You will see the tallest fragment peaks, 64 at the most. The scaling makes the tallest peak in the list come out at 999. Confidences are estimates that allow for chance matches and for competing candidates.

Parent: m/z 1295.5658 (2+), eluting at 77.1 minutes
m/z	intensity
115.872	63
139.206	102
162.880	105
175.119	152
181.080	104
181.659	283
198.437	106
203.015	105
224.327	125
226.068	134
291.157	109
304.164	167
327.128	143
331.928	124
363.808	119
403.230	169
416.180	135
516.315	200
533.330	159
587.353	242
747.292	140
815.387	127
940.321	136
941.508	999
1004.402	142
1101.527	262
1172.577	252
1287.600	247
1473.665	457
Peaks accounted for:
mz,ion
175.119,y1
304.164,y2
403.230,y3
516.315,y4
587.353,y5
941.508,y8
1101.527,y9
1172.577,y10
1287.600,y11
1473.665,y13
416.180,b5
327.128,b4-H2O
Putative peptide: AADSAESDAGELGEDAC(+57.02)PEQALVER
Confidence in the match: secure, 99%
Close rivals: nothing close
Formula: C103H164N30O46S; Precursor mass error: +1.3 ppm; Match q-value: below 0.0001; Protein: Probable conserved Mce associated membrane protein (Rv0175, O07419); Protein's organism: Mycobacterium tuberculosis; Measured neutral mass: 2589.117 Da; Stretches of unproven order: A1-A5, E6-L12, G13-E14, P18-Q20

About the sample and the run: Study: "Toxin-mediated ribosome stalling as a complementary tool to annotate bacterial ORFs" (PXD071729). The origin of the sample is Mycobacterium tuberculosis H37Rv. For digestion, trypsin was used. What were the spectra measured on? Orbitrap Eclipse.